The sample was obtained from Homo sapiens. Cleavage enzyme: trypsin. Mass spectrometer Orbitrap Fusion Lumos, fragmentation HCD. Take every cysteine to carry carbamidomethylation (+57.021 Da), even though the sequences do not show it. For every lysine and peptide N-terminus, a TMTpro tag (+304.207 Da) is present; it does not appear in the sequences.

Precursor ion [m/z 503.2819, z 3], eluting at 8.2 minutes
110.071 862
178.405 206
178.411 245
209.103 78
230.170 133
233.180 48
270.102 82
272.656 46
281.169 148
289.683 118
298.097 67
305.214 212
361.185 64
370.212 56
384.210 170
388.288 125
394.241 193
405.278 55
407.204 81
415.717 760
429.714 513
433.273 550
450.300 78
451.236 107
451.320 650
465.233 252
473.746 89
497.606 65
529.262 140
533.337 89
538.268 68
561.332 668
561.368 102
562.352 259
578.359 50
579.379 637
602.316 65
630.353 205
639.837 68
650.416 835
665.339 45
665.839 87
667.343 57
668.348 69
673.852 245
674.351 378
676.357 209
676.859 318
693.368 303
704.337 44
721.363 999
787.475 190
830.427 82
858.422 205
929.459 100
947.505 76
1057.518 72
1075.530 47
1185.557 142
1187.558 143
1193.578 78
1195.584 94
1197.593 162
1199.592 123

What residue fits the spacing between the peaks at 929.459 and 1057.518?
The separation is 128.059, consistent with glutamine (Q) at residue mass 128.059.

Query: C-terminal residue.
K = lysine.

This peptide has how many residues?
Length: 7 residues.

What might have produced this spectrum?
QQCHAQK
Certainty: 0.99

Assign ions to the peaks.
451.320,y1
579.379,y2
650.416,y3
787.475,y4
394.241,y4^2
947.505,y5
433.273,b1
561.332,b2
721.363,b3
858.422,b4
429.714,b4^2
929.459,b5
465.233,b5^2
1057.518,b6
529.262,b6^2
561.368,y2-18
562.352,y2-17
704.337,b3-17
405.278,a1
533.337,a2
693.368,a3
830.427,a4
497.606,precursor-17^3
209.103,HA internal
270.102,CH-28 internal
298.097,CH internal
110.071,Imm-H
305.214,tag ion

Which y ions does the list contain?
y1, y2, y3, y4 and y5.

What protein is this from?
Carboxymethylenebutenolidase homolog (CMBL, Q96DG6), residues 119 to 125.

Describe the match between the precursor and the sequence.
Calculated m/z: 503.2814; error: +1.1 ppm.

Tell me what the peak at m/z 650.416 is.
m/z 650.416, ion y3, the last 3 residues (AQK), charge 1+.